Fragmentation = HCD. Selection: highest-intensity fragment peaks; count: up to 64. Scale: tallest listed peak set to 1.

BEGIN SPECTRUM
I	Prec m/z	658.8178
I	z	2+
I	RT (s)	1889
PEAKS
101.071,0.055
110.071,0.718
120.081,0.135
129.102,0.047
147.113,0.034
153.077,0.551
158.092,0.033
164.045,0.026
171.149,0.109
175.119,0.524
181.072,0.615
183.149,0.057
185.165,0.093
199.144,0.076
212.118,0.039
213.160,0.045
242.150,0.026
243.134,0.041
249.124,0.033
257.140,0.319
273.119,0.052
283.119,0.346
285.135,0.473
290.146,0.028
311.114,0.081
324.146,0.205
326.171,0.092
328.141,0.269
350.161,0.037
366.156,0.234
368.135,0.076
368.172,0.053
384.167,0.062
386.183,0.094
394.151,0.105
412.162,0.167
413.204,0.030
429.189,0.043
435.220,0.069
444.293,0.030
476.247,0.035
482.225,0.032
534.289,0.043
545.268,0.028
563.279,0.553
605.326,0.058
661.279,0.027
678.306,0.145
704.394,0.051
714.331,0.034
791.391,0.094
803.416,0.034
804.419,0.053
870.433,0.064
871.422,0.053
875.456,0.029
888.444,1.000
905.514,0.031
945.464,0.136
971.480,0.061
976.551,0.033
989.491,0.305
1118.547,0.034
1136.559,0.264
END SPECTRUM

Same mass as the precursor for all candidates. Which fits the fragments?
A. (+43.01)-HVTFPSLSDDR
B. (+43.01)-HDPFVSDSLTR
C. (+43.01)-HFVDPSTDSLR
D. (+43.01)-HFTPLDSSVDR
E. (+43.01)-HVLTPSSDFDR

Answer: D

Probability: 99%
Peak identities:
m/z 110.071: immonium H
m/z 120.081: immonium F
m/z 153.077: a1
m/z 158.092: y1-NH3
m/z 175.119: y1
m/z 181.072: b1
m/z 249.124: FT internal
m/z 273.119: y2-NH3
m/z 290.146: y2
m/z 326.171: PLD internal
m/z 328.141: b2
m/z 413.204: PLDS internal
m/z 429.189: b3
m/z 476.247: y4
m/z 545.268: y5-H2O
m/z 563.279: y5
m/z 661.279: y6-NH3
m/z 678.306: y6
m/z 791.391: y7
m/z 870.433: y8-H2O
m/z 871.422: y8-NH3
m/z 888.444: y8
m/z 971.480: y9-H2O
m/z 989.491: y9
m/z 1118.547: y10-H2O
m/z 1136.559: y10